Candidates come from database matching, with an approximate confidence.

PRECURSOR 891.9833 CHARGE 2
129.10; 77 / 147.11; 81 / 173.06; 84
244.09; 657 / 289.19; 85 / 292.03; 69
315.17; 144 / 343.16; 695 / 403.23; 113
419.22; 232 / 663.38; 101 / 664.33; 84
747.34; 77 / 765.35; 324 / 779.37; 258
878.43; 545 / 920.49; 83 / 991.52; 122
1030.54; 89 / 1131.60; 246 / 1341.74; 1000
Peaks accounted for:
- y1 +K, 147.11
- y11, 1131.60
- y13 +PI, 1341.74
- b2 +DG, 173.06
- b3 +A, 244.09
- b4 +V, 343.16
- y1-H2O, 129.10
- a4, 315.17
Sequence: DGAVVPITGGEQLAQLSK
Certainty: 90%
Mods: none
Molecular formula: C77H131N21O27
Precursor mass error: -0.2 ppm
Backbone bonds with an ion: 6 of 17
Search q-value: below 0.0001
Precursor neutral mass: 1781.952 Da

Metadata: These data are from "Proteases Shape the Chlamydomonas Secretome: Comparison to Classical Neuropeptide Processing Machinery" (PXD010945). The sample under study is from Chlamydomonas reinhardtii. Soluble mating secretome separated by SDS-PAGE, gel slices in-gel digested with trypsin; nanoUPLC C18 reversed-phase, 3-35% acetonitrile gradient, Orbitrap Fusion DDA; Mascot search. Sample conditions: material: soluble secretome of mating gametes; extract: SDS-PAGE gel slice, tryptic digest. The enzyme used for digestion was trypsin. Mass spectrometer used: Orbitrap Fusion.